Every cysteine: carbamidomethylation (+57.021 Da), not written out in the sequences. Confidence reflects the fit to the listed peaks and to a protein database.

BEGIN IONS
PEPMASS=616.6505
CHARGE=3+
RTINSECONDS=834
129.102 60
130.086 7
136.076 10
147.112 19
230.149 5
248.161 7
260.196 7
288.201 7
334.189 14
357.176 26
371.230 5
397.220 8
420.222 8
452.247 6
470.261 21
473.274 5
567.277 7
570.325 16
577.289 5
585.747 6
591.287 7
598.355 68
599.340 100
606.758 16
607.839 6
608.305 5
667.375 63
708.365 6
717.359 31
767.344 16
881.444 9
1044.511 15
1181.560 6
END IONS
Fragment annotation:
| m/z | ion |
|---|---|
| 147.11 | y1 |
| 248.16 | y2 |
| 473.27 | y4 |
| 570.33 | y5 |
| 667.38 | y6 |
| 334.19 | y6++ |
| 717.36 | y13++ |
| 881.44 | b9 |
| 1044.51 | b10 |
| 1181.56 | b11 |
| 591.29 | b11++ |
| 129.10 | y1-H2O |
| 130.09 | y1-NH3 |
| 230.15 | y2-H2O |
| 708.37 | y13-H2O++ |
| 397.22 | b4-H2O |
| 420.22 | PPPQ internal |
| 136.08 | immonium Y |
Ranked matches:
- KGQTPPGQSYHPPPQTK - 99%
Chemical formula: C82H126N24O25
Calculated monoisotopic mass: 1846.9326 Da
Error: -1.6 ppm
Intensity explained: 49%
Bond coverage: 8 of 16
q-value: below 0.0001
Organism: Nasonia vitripennis

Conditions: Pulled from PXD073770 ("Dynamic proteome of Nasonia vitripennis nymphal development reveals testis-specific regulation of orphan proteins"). Material from Nasonia vitripennis was analysed. Digestion of the proteins employed trypsin. Instrument used: Q Exactive HF.